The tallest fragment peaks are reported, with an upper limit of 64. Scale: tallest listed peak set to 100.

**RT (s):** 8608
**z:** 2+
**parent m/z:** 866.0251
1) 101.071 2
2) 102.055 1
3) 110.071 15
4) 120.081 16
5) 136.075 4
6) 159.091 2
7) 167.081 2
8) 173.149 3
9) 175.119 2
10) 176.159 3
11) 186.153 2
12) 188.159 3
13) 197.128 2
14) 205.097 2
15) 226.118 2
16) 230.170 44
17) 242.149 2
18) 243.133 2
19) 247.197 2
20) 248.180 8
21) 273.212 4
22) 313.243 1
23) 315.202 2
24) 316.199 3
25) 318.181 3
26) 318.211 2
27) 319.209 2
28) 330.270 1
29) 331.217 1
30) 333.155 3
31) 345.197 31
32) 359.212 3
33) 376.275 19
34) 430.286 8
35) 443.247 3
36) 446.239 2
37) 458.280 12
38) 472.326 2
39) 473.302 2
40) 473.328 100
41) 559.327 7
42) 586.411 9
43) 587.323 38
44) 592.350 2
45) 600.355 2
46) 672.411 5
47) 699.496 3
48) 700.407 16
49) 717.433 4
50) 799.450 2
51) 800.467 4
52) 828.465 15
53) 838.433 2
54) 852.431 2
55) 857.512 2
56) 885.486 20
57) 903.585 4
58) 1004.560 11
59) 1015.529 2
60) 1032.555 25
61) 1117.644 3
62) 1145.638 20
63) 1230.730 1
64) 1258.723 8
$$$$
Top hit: [TMT6plex]-DIELQGFLIPK[TMT6plex]
Confidence: 0.99
Backbone bonds with an ion: 10 of 10; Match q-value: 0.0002; Protein: Cytochrome P450 (Cyp2d22, Q9JKY7); Residues: 384-394; Observed mass: 1730.036 Da
Peaks accounted for: 473.328 -> y2; 230.170 -> whole tag; 587.323 -> b3; 345.197 -> b1; 1032.555 -> b7; 1145.638 -> b8; 885.486 -> b6; 376.275 -> y1; 700.407 -> b4; 120.081 -> imm F; 828.465 -> b5; 458.280 -> b2; 1004.560 -> a7; 586.411 -> y3; 430.286 -> a2; 1258.723 -> b9; 559.327 -> a3; 672.411 -> a4; 800.467 -> a5; 903.585 -> y6; 318.181 -> internal-GFL; 1117.644 -> a8; 333.155 -> internal-QGF; 699.496 -> y4; 101.071 -> imm Q; 242.149 -> internal-LQ; 446.239 -> internal-LQGF; 205.097 -> internal-GF; 857.512 -> parent-NH3++; 1015.529 -> b7-NH3; 243.133 -> internal-IE; 1230.730 -> a9; 102.055 -> imm E

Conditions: Taxonomy: Mus musculus. Recorded for this sample: material: primary lung fibroblasts; tmt channels: control, hypoosmotic, hyperosmotic, low temperature, high temperature (duplicates) mixed in one run. Digestion was done with trypsin. The instrument was Q Exactive, and the fragmentation method was HCD.